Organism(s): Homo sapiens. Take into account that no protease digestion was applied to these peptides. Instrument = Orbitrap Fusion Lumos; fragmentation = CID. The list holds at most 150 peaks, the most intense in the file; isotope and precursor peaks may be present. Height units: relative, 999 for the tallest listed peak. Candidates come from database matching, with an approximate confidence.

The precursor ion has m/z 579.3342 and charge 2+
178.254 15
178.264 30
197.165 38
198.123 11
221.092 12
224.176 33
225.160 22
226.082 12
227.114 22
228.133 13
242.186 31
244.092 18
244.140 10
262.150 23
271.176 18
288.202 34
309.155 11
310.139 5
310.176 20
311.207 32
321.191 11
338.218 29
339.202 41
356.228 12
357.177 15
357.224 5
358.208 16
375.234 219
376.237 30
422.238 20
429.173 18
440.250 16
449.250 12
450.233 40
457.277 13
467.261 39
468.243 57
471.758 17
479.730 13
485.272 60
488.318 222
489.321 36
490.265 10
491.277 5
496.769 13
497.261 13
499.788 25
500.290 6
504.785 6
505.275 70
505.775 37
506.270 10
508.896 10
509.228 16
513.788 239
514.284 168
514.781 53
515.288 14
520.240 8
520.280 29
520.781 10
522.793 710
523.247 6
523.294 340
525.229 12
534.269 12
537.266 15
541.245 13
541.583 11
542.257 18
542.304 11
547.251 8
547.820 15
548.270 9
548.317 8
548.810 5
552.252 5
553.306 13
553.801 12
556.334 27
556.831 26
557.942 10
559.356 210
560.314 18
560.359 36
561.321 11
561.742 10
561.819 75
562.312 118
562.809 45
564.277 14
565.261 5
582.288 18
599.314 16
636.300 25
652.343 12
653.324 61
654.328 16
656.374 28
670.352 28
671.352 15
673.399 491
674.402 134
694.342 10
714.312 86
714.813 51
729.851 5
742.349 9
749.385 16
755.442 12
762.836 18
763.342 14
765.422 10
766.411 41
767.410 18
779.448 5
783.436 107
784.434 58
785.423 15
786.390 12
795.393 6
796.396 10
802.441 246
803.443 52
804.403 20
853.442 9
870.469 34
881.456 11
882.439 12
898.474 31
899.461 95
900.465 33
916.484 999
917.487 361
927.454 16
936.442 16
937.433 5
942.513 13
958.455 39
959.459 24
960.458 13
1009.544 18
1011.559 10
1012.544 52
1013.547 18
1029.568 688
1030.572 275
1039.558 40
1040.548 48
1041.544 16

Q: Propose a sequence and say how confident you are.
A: KLNENAISRL - confident, 99%

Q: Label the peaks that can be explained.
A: 288.202 (y2), 375.234 (y3), 488.318 (y4), 559.356 (y5), 673.399 (y6), 802.441 (y7), 916.484 (y8), 1029.568 (y9), 242.186 (b2), 356.228 (b3), 485.272 (b4), 599.314 (b5), 670.352 (b6), 783.436 (b7), 870.469 (b8), 513.788 (b9^2), 271.176 (y2-17), 357.224 (y3-18), 358.208 (y3-17), 656.374 (y6-17), 898.474 (y8-18), 899.461 (y8-17), 450.233 (y8-17^2), 1011.559 (y9-18), 1012.544 (y9-17), 224.176 (b2-18), 225.160 (b2-17), 338.218 (b3-18), 339.202 (b3-17), 467.261 (b4-18), 468.243 (b4-17), 582.288 (b5-17), 652.343 (b6-18), 653.324 (b6-17), 765.422 (b7-18), 766.411 (b7-17), 853.442 (b8-17), 1009.544 (b9-17), 504.785 (b9-18^2), 505.275 (b9-17^2), 457.277 (a4), 755.442 (a7), 226.082 (int NE-18), 228.133 (int LN), 244.092 (int NE), 244.140 (int SR), 357.177 (int LNE), 429.173 (int NENA), 376.237 (y3 iso1), 489.321 (y4 iso1), 505.775 (b9-17^2 iso1), 560.359 (y5 iso1), 654.328 (b6-17 iso1), 671.352 (b6 iso1), 674.402 (y6 iso1), 767.410 (b7-17 iso1), 784.434 (b7 iso1), 803.443 (y7 iso1), 900.465 (y8-17 iso1), 917.487 (y8 iso1), 1013.547 (y9-17 iso1), 1030.572 (y9 iso1)

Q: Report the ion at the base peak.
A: That's y8 at m/z 916.484, in other words the last 8 residues (NENAISRL), charge 1+.